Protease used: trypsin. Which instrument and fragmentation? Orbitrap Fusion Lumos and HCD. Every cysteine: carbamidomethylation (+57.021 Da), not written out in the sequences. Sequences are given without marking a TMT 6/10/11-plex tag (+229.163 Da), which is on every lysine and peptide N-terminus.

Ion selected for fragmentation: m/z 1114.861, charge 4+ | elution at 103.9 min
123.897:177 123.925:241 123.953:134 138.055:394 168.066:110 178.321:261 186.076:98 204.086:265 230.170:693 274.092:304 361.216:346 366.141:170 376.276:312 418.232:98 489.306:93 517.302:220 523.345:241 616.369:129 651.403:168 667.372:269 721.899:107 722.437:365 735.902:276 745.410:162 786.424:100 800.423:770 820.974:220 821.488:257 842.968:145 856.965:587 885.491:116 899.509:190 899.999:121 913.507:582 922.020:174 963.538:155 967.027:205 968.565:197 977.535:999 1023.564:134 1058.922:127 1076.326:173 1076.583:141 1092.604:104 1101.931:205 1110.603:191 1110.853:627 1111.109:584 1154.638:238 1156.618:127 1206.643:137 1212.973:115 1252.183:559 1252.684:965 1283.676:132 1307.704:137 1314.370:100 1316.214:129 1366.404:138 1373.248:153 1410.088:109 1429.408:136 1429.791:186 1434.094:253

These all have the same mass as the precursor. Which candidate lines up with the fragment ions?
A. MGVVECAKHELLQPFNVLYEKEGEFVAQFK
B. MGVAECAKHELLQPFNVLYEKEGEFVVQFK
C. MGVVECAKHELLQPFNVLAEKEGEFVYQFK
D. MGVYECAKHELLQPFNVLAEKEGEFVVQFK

A, MGVVECAKHELLQPFNVLYEKEGEFVAQFK. Matched b and y fragment ions: 23 for A, 9 for B, 19 for C and 7 for D.

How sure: near certain
Explained peaks:
tag ion: 230.170
y1: 376.276
b2: 418.232
a3: 489.306
b3: 517.302
y2: 523.345
b4: 616.369
y3: 651.403
b8^2+: 667.372
y4: 722.437
b9^2+: 735.902
b5: 745.410
b10^2+: 800.423
y10^2+: 820.974
b11^2+: 856.965
y11^2+: 885.491
b12^2+: 913.507
y12^2+: 967.027
b13^2+: 977.535
y13^2+: 1023.564
precursor-17^4+: 1110.603
precursor-17^4+ iso1: 1110.853
precursor-17^4+ iso2: 1111.109
y8: 1154.638
b16^2+: 1156.618
y17^2+: 1252.183
y17^2+ iso1: 1252.684
y9: 1283.676
y18-17^2+: 1307.704
y18^2+: 1316.214